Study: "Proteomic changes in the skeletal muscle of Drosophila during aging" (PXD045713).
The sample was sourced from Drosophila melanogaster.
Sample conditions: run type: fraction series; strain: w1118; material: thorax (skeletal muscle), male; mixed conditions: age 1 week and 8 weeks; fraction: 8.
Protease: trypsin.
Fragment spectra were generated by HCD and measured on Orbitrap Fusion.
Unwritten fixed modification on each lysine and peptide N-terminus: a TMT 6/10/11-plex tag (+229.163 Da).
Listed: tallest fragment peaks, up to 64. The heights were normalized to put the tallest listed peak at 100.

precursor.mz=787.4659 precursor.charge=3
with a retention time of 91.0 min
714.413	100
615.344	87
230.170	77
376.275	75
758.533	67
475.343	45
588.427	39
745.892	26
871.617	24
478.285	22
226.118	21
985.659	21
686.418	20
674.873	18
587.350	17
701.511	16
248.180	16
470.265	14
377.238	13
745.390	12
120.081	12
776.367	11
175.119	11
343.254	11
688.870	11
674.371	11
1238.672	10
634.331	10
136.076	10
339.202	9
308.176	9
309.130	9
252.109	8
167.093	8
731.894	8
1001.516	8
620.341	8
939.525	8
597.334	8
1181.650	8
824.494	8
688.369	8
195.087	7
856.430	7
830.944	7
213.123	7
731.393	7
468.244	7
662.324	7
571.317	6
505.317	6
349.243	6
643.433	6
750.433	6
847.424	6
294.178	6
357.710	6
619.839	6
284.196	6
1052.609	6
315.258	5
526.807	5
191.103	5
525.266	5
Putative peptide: FTHVPQLEGHNIGLLVK [very high, 99%]
Molecular formula: C104[13C]8H180N26[15N]2O27
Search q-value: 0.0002
Measured neutral mass: 2359.376 Da
Stretches of unproven order: P5-Q6
Ion assignments: 120.081: F immonium | 167.093: internal-GH-CO | 195.087: internal-GH | 226.118: internal-PQ | 230.170: cleaved tag | 252.109: internal-HN | 284.196: internal-IGL | 308.176: b3++ | 309.130: internal-GHN | 339.202: internal-PQL | 349.243: a1 | 357.710: b4++ | 376.275: y1 | 377.238: b1 | 468.244: internal-PQLE | 470.265: b6++ | 475.343: y2 | 478.285: b2 | 525.266: internal-PQLEG | 526.807: b7++ | 587.350: a3 | 588.427: y3 | 597.334: b3-H2O | 615.344: b3 | 619.839: b9++ | 620.341: b9++ M+1 | 662.324: internal-PQLEGH | 686.418: a4 | 688.369: b10++ | 688.870: b10++ M+1 | 701.511: y4 | 714.413: b4 | 745.390: b11++ | 758.533: y5 | 871.617: y6 | 939.525: b6 | 985.659: y7 | 1052.609: b7 | 1181.650: b8 | 1238.672: b9